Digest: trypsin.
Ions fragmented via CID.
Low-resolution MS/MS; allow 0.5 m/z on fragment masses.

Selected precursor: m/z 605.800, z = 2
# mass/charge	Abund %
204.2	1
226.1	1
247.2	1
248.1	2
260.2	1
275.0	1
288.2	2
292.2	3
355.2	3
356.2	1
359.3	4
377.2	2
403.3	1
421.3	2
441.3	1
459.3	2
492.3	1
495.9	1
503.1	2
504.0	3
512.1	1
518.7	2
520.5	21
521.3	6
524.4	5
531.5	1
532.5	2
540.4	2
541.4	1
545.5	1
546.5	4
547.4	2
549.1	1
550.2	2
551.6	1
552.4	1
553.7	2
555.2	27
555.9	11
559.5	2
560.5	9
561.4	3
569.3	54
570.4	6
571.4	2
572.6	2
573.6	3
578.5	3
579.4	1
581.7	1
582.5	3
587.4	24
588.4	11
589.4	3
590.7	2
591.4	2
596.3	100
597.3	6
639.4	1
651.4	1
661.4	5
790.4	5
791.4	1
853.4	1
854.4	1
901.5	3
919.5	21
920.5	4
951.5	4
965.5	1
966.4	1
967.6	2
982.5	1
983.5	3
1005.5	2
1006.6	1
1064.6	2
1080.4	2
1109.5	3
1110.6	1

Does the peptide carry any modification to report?
None.

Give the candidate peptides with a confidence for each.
{"YKEETGNEIK": 0.99}

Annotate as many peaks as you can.
560.5 is y5, 661.4 is y6, 790.4 is y7, 919.5 is y8, 292.2 is b2, 951.5 is b8, 901.5 is y8-H2O, 596.3 is parent-H2O++, 561.4 is y5 iso1, 791.4 is y7 iso1, 920.5 is y8 iso1

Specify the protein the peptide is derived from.
Raffinose/stachyose/melibiose transport system substrate-binding protein (SAMN02745229_01877, A0A1M5Z072, Butyrivibrio fibrisolvens), residues 69 to 78.

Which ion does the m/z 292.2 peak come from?
m/z 292.2 is b2: the first 2 residues (YK), charge 1+.

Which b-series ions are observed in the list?
b2 and b8.

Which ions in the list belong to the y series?
y5, y6, y7 and y8.